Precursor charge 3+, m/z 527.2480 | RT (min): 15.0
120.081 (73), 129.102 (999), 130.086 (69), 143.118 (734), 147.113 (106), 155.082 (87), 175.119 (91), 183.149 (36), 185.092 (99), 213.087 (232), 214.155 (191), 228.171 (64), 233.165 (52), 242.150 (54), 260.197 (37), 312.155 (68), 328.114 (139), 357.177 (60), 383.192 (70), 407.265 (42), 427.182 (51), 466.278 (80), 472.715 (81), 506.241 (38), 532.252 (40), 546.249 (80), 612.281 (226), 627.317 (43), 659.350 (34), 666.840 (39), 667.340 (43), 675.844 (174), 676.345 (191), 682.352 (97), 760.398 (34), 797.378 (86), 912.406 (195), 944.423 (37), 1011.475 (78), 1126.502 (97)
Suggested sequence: (cam)-LADPDVDDTDYKR
Confidence in the match: favoured
Precursor neutral mass: 1578.722 Da
Fragment ions: [(143.12, "a1"), (175.12, "y1"), (185.09, "internal DP-CO"), (213.09, "internal DP"), (214.16, "a2"), (242.15, "b2"), (312.16, "internal PDV"), (328.11, "internal DPD"), (357.18, "b3"), (427.18, "internal DPDV"), (466.28, "y3"), (506.24, "y8^2+"), (612.28, "y10^2+"), (682.35, "y5"), (797.38, "y6"), (912.41, "y7"), (1011.48, "y8"), (1126.50, "y9")]

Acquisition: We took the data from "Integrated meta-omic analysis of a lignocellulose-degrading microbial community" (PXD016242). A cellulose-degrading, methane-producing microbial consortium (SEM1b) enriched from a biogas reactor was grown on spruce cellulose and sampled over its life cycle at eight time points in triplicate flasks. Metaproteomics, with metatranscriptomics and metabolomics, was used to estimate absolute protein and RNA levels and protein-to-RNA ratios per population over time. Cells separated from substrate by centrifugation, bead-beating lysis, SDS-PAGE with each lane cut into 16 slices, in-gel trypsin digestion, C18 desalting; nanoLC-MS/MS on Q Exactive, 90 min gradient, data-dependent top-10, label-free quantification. The sample: organism: SEM1b microbial consortium (Ruminiclostridium thermocellum, Coprothermobacter proteolyticus, Methanothermobacter thermautotrophicus and others); material: cells from culture; medium: spruce cellulose medium; time: 38 h. enzyme=trypsin. Fragment spectra were generated by HCD and measured on Q Exactive.